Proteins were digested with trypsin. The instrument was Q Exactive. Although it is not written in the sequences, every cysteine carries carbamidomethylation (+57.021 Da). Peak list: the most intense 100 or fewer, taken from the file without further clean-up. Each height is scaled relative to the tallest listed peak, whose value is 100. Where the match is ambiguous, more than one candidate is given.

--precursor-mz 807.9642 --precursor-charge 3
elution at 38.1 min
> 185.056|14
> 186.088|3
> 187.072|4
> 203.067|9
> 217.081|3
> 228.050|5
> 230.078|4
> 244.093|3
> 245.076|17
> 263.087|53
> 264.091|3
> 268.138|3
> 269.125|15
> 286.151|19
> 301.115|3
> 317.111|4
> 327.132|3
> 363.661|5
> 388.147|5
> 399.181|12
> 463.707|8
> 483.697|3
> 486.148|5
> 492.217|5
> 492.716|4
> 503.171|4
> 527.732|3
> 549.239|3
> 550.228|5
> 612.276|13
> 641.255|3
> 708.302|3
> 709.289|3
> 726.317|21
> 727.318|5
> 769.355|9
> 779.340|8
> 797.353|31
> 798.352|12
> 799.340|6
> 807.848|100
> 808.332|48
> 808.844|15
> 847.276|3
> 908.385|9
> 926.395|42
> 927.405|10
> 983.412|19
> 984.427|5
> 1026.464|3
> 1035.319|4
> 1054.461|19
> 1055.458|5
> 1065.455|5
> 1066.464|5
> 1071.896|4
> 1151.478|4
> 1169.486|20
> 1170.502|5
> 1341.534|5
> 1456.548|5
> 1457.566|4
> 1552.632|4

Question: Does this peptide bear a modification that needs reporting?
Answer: None to report.

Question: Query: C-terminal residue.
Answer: Residue: glutamate (E).

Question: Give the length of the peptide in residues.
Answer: 23 residues in total.

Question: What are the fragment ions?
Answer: y(2) (263.087), b(2) (286.151), b(5) (612.276), b(6) (726.317), b(6)^2 (363.661), b(7) (797.353), b(7)^2 (399.181), b(8) (926.395), b(8)^2 (463.707), b(9) (983.412), b(9)^2 (492.217), b(10) (1054.461), b(10)^2 (527.732), b(11) (1169.486), b(13) (1341.534), b(14) (1456.548), y(2)-H2O (245.076), b(2)-H2O (268.138), b(2)-NH3 (269.125), b(6)-H2O (708.302), b(6)-NH3 (709.289), b(7)-H2O (779.340), b(8)-H2O (908.385), b(9)-NH3^2 (483.697), b(11)-H2O (1151.478), b(21)-NH3^2 (1071.896), a(7) (769.355), a(10) (1026.464), internal-SD-H2O (185.056), internal-NA (186.088), internal-EG (187.072), internal-SD (203.067), internal-ND (230.078), internal-GAD (244.093), internal-DNA (301.115), internal-DNS (317.111), internal-PND (327.132), internal-SDNA (388.147), internal-PNDNAE (641.255), y(2) isotope (264.091), b(9)^2 isotope (492.716), b(6) isotope (727.318), b(7) isotope (798.352), b(8) isotope (927.405), b(10) isotope (1055.458)

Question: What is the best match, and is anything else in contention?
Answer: ERPNDNAEGADGDDNSDSDNADE (0.99)

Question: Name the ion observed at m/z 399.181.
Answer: What appears at m/z 399.181 is b(7)^2, namely the first 7 residues (ERPNDNA), charge 2+.

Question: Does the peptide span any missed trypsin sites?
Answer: No site was missed.

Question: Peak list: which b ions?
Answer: b2, b5, b6, b7, b8, b9, b10, b11, b13 and b14.